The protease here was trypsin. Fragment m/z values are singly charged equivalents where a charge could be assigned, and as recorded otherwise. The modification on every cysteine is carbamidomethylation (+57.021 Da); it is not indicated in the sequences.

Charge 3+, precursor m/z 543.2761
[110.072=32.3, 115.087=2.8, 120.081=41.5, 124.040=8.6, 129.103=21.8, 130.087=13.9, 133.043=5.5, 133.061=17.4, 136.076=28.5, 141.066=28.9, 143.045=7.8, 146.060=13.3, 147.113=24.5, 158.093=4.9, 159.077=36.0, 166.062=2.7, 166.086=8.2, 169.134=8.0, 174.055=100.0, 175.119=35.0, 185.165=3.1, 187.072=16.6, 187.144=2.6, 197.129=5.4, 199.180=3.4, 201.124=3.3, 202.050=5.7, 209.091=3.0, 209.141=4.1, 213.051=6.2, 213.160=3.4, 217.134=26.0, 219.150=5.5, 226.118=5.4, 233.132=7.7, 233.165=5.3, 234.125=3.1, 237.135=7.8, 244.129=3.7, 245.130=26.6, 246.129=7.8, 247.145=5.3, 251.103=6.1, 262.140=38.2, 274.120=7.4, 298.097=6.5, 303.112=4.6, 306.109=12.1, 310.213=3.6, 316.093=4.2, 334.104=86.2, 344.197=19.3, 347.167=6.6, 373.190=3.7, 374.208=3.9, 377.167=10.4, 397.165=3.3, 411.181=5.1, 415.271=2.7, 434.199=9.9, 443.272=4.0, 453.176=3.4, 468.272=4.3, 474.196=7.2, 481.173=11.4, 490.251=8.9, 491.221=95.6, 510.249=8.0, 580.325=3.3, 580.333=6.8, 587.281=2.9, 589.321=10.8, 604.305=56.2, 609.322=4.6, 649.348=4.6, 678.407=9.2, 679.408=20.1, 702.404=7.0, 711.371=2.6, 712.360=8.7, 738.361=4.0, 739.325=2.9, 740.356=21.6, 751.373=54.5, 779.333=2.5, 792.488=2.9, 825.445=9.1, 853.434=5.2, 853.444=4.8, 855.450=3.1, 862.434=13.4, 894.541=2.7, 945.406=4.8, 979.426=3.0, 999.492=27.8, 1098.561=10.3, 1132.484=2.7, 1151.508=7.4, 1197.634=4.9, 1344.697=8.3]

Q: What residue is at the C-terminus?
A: Lysine [K].

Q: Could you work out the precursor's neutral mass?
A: A neutral mass of 1626.806 Da follows from (m/z − 1.00728) × 3.

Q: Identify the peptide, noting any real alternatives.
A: GEPFVVHCIVLDDK (confidence 99%)

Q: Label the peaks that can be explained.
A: 147.113 = y1 | 262.140 = y2 | 377.167 = y3 | 490.251 = y4 | 589.321 = y5 | 702.404 = y6 | 862.434 = y7 | 999.492 = y8 | 1098.561 = y9 | 1197.634 = y10 | 1344.697 = y11 | 187.072 = b2 | 129.103 = y1-H2O | 130.087 = y1-NH3 | 244.129 = y2-H2O | 159.077 = a2 | 344.197 = int PFV | 373.190 = int CIV | 397.165 = int VHC | 411.181 = int HCI | 510.249 = int VHCI | 580.325 = int PFVVH | 740.356 = int PFVVHC | 110.072 = H immonium | 120.081 = F immonium | 133.043 = C(cam) immonium

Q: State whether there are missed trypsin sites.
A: None were missed.

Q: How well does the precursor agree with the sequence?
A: Computed m/z 543.2765, giving -0.7 ppm error.

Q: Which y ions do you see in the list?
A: y1, y2, y3, y4, y5, y6, y7, y8, y9, y10 and y11.